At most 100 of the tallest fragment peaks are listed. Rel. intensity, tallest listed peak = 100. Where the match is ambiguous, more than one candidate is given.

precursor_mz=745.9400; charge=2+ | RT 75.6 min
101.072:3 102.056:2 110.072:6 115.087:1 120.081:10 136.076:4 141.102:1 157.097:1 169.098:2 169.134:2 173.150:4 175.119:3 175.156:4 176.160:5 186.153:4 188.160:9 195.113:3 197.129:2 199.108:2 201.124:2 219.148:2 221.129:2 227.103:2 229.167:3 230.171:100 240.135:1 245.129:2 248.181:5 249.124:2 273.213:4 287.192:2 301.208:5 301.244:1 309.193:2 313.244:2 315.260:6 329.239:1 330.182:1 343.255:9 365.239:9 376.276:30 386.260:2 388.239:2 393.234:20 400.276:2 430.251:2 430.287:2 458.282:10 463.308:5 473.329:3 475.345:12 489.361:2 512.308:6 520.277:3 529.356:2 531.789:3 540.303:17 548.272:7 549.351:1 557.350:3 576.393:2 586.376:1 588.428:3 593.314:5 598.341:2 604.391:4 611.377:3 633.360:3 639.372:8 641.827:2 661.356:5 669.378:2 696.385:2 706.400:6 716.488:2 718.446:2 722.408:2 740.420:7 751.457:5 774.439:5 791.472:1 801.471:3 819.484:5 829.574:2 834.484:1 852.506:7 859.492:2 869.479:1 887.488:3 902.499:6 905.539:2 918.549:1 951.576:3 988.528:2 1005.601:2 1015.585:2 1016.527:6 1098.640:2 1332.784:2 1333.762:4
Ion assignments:
376.276: y1
475.345: y2
604.391: y3
751.457: y4
852.506: y5
951.576: y6
1098.640: y7
393.234: b1
540.303: b2
639.372: b3
740.420: b4
887.488: b5
1016.527: b6
586.376: y3-H2O
722.408: b4-H2O
869.479: b5-H2O
365.239: a1
512.308: a2
611.377: a3
859.492: a5
102.056: immonium E
120.081: immonium F
136.076: immonium Y
230.171: tag ion
Proposed sequence: [TMT6plex]-YFVTFEVK[TMT6plex]
ID confidence: 99%
Modified residues: a TMT 6/10/11-plex tag on the N-terminus and a TMT 6/10/11-plex tag on K8
Precursor mass error: +4.6 ppm
Explained intensity: 53%
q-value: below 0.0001
Protein's organism: Mus musculus
Measured neutral mass: 1489.865 Da
Order not fixed by the main ion series: none

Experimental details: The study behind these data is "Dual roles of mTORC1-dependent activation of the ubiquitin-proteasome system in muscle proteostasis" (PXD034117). Source organism: Mus musculus. Recorded for this sample: material: skeletal muscle. Digested with trypsin. Recorded on Q Exactive HF.